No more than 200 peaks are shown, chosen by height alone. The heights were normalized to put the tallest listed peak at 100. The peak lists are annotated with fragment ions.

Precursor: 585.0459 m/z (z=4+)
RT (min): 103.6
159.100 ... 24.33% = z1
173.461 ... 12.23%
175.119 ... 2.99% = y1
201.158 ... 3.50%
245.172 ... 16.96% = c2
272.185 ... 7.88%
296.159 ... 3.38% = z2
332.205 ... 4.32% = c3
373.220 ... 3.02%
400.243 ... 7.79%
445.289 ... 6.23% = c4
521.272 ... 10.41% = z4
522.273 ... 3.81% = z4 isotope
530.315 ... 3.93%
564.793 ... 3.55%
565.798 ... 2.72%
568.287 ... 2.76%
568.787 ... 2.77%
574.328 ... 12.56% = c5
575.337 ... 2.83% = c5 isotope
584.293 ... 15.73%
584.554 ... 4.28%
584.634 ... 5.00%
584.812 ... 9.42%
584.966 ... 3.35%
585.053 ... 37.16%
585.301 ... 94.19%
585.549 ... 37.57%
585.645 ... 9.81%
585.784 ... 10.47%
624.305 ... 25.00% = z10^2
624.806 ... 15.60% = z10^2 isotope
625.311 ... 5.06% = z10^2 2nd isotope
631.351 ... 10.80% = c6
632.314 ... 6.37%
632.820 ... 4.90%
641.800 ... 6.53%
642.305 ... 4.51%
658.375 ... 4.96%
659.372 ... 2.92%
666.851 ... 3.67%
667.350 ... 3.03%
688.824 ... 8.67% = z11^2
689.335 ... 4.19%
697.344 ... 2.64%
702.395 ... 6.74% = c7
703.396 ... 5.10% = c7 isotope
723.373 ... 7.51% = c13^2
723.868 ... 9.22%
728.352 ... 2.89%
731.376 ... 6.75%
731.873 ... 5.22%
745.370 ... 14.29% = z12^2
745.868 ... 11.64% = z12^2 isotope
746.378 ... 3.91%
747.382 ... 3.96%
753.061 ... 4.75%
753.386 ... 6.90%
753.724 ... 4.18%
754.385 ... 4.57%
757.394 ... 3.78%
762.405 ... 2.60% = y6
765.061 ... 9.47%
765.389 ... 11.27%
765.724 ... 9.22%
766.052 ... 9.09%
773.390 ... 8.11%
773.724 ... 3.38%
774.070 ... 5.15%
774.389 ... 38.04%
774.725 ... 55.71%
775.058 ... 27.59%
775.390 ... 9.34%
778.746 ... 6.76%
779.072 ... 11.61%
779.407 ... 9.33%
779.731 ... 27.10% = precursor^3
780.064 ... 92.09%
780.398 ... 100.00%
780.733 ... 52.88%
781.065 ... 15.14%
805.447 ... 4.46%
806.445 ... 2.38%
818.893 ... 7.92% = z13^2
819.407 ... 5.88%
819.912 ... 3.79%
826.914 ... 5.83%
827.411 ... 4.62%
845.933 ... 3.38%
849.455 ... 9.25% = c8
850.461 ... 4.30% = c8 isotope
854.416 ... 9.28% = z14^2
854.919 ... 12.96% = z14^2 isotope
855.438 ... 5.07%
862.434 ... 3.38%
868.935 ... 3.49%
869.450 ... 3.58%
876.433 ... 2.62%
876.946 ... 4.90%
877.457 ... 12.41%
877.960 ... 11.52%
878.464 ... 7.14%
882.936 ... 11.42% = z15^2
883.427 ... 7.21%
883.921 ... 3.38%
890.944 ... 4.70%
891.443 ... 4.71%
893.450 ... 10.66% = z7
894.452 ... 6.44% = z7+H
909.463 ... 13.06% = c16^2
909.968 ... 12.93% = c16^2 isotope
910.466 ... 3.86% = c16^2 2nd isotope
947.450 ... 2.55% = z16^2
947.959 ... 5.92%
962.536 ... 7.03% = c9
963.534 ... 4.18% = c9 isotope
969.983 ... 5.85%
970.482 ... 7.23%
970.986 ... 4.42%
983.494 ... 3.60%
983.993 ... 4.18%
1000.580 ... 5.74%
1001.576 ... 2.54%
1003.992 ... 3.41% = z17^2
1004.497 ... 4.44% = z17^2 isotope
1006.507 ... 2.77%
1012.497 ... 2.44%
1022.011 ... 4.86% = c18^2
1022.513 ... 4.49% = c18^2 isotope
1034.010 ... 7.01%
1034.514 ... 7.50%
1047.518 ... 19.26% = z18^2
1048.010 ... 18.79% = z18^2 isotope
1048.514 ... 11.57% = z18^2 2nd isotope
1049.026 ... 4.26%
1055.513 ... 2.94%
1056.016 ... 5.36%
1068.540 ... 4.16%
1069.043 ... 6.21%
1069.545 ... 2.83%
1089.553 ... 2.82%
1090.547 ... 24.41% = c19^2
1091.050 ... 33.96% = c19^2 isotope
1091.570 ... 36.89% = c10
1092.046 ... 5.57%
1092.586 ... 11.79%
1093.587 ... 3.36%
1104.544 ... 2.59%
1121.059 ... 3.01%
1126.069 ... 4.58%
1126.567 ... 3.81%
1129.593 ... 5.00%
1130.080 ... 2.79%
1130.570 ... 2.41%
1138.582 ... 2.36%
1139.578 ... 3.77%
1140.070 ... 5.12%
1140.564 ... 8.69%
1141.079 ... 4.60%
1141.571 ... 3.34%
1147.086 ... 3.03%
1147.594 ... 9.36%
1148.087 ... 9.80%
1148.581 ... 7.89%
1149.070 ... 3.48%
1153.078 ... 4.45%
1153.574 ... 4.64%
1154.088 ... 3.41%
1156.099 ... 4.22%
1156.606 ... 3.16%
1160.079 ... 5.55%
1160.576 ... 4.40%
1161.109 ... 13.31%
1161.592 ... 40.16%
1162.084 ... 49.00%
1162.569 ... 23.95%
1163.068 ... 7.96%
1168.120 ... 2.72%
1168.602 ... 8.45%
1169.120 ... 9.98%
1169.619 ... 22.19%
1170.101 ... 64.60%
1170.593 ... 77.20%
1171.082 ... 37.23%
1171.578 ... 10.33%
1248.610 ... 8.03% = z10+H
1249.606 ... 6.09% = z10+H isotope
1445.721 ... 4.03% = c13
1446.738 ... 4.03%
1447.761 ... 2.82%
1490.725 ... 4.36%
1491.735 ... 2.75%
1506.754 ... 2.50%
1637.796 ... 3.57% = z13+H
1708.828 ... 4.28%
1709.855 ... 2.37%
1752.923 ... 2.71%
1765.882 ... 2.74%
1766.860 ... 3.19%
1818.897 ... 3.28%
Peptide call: ARSLEGAFLEQPEFPQQPHR
Match confidence: 99%
PTMs: none; Molecular formula: C104H157N31O31; Error: -5.0 ppm; Explained intensity: 25%; Bonds covered: 13 of 19; Source protein: RIMS-binding protein 2 (Rimbp2, A0A571BDA2); Residues: 790-809; Organism: Mus musculus; Precursor neutral mass: 2336.154 Da; Order not shown by the fragments: A1-R2, Q11-E13, F14-Q16, Q17-P18

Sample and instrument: This one is from Mus musculus. Recorded for this sample: run type: fraction series; strain: C57BL/6; material: hippocampus; extract: synaptosome fraction; treatment: DSSO cross-linking; fraction: SCX fraction 18. The sample was digested using trypsin. Instrument used: LTQ Orbitrap Elite. Fragmentation used: ETD.